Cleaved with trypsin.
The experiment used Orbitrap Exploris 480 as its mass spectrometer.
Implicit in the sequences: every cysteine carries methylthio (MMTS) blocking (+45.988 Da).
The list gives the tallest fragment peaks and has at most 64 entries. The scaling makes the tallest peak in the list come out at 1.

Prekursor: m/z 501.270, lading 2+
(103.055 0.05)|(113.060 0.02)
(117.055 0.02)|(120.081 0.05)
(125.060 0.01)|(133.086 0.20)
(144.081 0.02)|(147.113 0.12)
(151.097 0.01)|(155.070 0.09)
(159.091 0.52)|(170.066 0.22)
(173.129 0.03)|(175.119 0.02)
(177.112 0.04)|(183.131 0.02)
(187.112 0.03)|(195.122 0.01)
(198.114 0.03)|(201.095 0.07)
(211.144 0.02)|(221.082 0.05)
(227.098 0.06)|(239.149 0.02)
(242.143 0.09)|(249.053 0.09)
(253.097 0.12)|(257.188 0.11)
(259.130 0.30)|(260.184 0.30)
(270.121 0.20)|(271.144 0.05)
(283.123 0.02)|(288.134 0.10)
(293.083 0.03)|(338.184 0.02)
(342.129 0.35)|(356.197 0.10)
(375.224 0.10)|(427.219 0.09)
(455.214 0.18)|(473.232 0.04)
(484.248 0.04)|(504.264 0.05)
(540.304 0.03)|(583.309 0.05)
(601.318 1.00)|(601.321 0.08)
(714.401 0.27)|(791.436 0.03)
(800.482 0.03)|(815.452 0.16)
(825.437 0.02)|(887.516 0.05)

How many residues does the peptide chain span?
8 residues long.

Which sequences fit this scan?
WTIPEDLK (confidence 99%)

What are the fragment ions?
y1 147.113
immonium W 159.091
internal-IP 211.144
b2-H2O 270.121
b2 288.134
internal-PED 342.129
y3 375.224
internal-IPED 455.214
y4 504.264
y5-H2O 583.309
y5 601.318
y6 714.401
y7 815.452

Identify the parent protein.
Pre-mRNA-processing protein 40A (PRP40A, B6EUA9), residues 253 to 260; number of other genes with the same peptide: 2.

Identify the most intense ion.
The peak at m/z 601.318 is the ion y5, which here means the last 5 residues (PEDLK), charge 1+.